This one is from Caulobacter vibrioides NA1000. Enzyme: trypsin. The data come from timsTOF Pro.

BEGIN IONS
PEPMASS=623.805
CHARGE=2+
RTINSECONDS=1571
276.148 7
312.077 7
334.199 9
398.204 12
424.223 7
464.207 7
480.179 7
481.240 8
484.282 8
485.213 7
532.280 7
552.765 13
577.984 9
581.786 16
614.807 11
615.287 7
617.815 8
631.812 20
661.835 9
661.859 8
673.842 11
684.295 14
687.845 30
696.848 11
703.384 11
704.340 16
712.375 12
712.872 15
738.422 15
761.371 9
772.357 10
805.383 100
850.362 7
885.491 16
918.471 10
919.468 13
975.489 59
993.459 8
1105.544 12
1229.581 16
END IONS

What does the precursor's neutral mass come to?
First m/z − 1.00728, then × 2: 1245.595 Da.

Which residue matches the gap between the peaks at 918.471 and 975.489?
The gap comes to 57.018. The residue that fits is glycine (G), residue mass 57.021.

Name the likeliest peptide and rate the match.
AAEGLTDNAAWK [99%]

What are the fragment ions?
b5-H2O = 424.223; y10 2+ = 552.765; prec-H2O 2+ = 614.807; prec-NH3 2+ = 615.287; y6 = 704.340; b8 = 772.357; y7 = 805.383; y8 = 918.471; y9 = 975.489

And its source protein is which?
Histidine--tRNA ligase (hisS, Q9A2P3), residues 460 to 471.